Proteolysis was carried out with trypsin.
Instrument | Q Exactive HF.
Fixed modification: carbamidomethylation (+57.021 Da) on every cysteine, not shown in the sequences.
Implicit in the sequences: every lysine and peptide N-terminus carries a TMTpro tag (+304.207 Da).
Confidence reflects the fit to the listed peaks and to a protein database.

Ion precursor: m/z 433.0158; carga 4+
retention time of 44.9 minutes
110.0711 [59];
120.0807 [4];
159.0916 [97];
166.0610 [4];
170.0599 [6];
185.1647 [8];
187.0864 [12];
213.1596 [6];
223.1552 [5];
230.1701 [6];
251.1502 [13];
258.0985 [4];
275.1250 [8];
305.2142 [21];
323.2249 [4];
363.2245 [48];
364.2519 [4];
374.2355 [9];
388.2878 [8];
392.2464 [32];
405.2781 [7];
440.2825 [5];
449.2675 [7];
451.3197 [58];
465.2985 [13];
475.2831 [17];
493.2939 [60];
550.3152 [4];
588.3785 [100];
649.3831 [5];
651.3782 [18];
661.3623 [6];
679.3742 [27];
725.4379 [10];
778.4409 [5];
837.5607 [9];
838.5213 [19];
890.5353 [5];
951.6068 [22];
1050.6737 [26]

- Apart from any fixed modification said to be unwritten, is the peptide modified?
  Negative.

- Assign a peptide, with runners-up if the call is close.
  STWVILHHK - 0.99

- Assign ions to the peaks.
  588.3785  y2
159.0916  imm(W)
493.2939  b2
110.0711  imm(H)
451.3197  y1
363.2245  y3++
392.2464  b1
679.3742  b3
1050.6737  y6
951.6068  y5
305.2142  cleaved tag
838.5213  y4
651.3782  a3
475.2831  b2-H2O
251.1502  LH internal
465.2985  a2
725.4379  y3
275.1250  HH internal
185.1647  VI-CO internal
661.3623  b3-H2O
213.1596  VI internal
778.4409  b4
223.1552  LH-CO internal
364.2519  a1

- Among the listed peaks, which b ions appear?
  b1, b2, b3 and b4.

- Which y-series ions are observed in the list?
  y1, y2, y3, y4, y5 and y6.